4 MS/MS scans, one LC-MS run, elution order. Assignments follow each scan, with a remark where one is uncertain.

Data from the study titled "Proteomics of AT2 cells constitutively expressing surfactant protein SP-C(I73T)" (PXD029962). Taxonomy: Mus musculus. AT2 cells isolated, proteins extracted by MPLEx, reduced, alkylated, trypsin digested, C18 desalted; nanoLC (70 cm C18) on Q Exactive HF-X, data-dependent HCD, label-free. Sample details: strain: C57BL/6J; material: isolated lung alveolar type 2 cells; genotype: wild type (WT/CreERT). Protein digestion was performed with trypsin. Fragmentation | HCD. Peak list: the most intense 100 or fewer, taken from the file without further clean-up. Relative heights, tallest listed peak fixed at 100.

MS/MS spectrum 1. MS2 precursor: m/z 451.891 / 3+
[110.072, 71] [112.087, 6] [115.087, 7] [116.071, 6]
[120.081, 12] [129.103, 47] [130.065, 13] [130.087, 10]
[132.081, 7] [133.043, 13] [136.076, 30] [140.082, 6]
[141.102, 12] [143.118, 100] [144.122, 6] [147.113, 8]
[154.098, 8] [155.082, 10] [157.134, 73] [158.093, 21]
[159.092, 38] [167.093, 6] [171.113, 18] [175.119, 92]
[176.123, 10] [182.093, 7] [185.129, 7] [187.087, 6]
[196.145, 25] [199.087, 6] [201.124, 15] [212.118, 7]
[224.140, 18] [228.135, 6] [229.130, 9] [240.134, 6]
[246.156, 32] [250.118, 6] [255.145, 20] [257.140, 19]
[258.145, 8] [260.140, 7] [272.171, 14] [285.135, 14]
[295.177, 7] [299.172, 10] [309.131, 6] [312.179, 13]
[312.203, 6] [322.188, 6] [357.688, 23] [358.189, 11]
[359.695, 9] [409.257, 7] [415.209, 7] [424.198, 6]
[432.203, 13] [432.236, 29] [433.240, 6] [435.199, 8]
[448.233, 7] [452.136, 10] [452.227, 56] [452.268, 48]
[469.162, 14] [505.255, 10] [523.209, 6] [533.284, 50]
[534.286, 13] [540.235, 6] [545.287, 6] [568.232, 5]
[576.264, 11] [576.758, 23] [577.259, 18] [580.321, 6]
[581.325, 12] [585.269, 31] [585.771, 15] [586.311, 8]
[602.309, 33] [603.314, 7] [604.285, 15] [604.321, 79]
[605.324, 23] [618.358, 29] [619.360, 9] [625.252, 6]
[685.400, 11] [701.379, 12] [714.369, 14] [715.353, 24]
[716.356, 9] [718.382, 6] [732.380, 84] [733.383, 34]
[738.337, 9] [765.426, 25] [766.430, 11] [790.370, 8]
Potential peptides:
- AIC(cam)NH(cam)VGLC(cam)PR: 90%
Modifications: carbamidomethylation on C3, carbamidomethylation on H5 and carbamidomethylation on C9
Taxon: Mus musculus
Peak labels:
175.119 → y(1)
157.134 → a(2)
110.072 → H immonium
602.309 → y(5)
585.269 → y(9)++
576.758 → y(9)-NH3++
158.093 → y(1)-NH3
255.145 → y(2)-NH3
577.259 → y(9)-NH3++ isotope
585.771 → y(9)++ isotope
469.162 → int C(cam)NH(cam)
272.171 → y(2)
133.043 → C(cam) immonium
432.203 → y(3)
701.379 → y(6)
176.123 → y(1) isotope
505.255 → y(8)++
448.233 → y(7)++
185.129 → b(2)
603.314 → y(5) isotope
112.087 → R-NH3 immonium
545.287 → y(4)
568.232 → int C(cam)NH(cam)V

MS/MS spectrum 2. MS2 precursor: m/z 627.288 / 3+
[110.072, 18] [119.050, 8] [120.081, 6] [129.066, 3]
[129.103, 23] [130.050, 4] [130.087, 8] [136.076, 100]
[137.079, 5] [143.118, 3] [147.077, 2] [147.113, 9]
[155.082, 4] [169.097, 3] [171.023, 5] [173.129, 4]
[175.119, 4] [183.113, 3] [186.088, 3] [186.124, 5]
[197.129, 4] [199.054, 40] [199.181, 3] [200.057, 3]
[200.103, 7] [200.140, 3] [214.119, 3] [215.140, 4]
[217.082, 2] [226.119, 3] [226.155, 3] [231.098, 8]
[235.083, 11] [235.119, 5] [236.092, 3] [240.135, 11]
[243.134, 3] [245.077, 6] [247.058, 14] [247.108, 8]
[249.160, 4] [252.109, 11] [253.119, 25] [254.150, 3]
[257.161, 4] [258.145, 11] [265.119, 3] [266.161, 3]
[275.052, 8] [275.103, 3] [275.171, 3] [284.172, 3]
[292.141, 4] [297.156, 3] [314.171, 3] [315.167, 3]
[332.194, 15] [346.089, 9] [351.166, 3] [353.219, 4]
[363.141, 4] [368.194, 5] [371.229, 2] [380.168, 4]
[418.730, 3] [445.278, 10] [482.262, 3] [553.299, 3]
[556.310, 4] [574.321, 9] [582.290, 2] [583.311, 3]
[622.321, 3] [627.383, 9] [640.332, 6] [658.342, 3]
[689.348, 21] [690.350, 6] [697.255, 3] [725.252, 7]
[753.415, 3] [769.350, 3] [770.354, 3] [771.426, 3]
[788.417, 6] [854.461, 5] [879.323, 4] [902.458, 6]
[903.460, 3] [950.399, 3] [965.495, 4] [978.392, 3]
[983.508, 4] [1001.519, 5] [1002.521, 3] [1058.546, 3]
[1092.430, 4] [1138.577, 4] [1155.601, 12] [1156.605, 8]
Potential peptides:
- C(pyrocam)MAQNHPGVNVDELGQK: 75%
Peak labels:
129.103 → y(1)-H2O
689.348 → y(6)
110.072 → H immonium
332.194 → y(3)
247.058 → a(2)
1155.601 → y(11)
258.145 → y(2)-NH3
445.278 → y(4)
574.321 → y(5)
346.089 → b(3)
147.113 → y(1)
1156.605 → y(11) isotope
275.052 → b(2)
130.087 → y(1)-NH3
725.252 → b(6)
902.458 → y(8)
690.350 → y(6) isotope
788.417 → y(7)
1001.519 → y(9)
368.194 → int PGVN
1092.430 → b(10)
556.310 → y(5)-H2O
983.508 → y(9)-H2O
257.161 → y(2)-H2O
292.141 → int HPG
879.323 → b(8)
1138.577 → y(11)-NH3
380.168 → int QNH
903.460 → y(8) isotope
1058.546 → y(10)
1002.521 → y(9) isotope
978.392 → b(9)
315.167 → y(3)-NH3
254.150 → int PGV
950.399 → a(9)
697.255 → a(6)
275.171 → y(2)
582.290 → int PGVNVD

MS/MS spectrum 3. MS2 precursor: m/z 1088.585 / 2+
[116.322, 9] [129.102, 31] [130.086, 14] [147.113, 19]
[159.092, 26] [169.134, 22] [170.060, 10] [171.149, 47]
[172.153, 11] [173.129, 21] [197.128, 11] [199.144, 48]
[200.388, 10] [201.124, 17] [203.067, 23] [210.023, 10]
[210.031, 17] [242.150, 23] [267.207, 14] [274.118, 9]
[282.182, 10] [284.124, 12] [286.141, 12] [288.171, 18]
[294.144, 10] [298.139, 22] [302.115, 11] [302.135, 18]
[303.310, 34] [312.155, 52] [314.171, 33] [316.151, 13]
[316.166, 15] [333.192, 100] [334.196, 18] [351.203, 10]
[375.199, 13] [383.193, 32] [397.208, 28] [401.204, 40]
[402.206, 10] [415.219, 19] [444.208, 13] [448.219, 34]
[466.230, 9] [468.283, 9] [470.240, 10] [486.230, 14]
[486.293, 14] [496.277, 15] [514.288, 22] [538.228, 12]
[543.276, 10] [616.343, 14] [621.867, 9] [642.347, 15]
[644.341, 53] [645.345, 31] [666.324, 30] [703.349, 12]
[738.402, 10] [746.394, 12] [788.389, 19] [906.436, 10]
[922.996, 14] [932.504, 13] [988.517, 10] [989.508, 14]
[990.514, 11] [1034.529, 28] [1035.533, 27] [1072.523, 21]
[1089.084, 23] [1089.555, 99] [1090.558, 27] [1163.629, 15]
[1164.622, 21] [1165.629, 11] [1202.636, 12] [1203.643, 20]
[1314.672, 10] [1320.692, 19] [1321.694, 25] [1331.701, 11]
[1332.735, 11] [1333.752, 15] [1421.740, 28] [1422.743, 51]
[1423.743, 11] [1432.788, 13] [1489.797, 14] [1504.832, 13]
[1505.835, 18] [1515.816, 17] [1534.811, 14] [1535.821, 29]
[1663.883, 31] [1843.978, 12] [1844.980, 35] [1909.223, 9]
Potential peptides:
- VVDSLQLTGTKPVATPVDWK, carrying a sodium ion in place of a proton (+21.982 Da) at an undetermined site: 90%
Taxon: Mus musculus
Peak labels:
333.192 → y(2)
199.144 → b(2)
171.149 → a(2)
401.204 → b(4)
1844.980 → y(17)-H2O
314.171 → b(3)
383.193 → b(4)-H2O
129.102 → y(1)-H2O
666.324 → y(5)
1034.529 → y(9)
1421.740 → y(13)
1035.533 → y(9) isotope
159.092 → W immonium
1321.694 → y(12) isotope
298.139 → int DSL-H2O
514.288 → b(5)
415.219 → int VDSL
1320.692 → y(12)
147.113 → y(1)
302.135 → int VDS
334.196 → y(2) isotope
642.347 → b(6)
496.277 → b(5)-H2O
316.166 → y(2)-NH3
989.508 → y(18)++
486.293 → a(5)
130.086 → y(1)-NH3
922.996 → y(17)-H2O++
316.151 → int DSL
444.208 → int DSLQ
284.124 → int VDS-H2O
1843.978 → b(18)
172.153 → a(2) isotope
738.402 → b(7)-NH3
402.206 → b(4) isotope

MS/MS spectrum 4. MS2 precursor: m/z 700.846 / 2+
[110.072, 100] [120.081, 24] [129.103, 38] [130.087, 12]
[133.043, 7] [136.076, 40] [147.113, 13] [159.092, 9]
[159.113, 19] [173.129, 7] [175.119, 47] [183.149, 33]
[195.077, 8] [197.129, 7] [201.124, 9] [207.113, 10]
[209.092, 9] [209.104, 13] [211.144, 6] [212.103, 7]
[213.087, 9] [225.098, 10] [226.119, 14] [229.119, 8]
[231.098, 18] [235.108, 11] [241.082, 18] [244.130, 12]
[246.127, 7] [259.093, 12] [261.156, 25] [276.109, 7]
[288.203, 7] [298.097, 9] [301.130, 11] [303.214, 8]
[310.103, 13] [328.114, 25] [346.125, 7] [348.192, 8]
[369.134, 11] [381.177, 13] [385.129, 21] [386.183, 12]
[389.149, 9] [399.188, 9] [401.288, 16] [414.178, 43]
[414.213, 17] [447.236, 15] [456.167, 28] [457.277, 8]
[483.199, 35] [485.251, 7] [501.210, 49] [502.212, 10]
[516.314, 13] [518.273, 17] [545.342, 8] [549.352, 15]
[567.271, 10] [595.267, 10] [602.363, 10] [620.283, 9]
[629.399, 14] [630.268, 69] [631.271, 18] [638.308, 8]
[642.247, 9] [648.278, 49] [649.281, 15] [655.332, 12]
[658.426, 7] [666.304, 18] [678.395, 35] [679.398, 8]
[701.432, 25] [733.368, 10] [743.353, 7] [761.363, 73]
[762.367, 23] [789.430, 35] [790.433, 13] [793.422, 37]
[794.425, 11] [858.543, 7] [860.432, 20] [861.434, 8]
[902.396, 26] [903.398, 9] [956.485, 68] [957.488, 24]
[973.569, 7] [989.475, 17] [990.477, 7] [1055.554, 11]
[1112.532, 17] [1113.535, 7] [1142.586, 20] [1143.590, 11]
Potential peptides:
- EESVYDEFVKR: 90%
Modifications: none
Taxon: Mus musculus
Peak labels:
956.485 → y(7)
175.119 → y(1)
136.076 → Y immonium
793.422 → y(6)
678.395 → y(5)
328.114 → b(3)-H2O
957.488 → y(7) isotope
120.081 → F immonium
1142.586 → y(9)
231.098 → a(2)
241.082 → b(2)-H2O
549.352 → y(4)
259.093 → b(2)
794.425 → y(6) isotope
1055.554 → y(8)
1143.590 → y(9) isotope
303.214 → y(2)
679.398 → y(5) isotope
346.125 → b(3)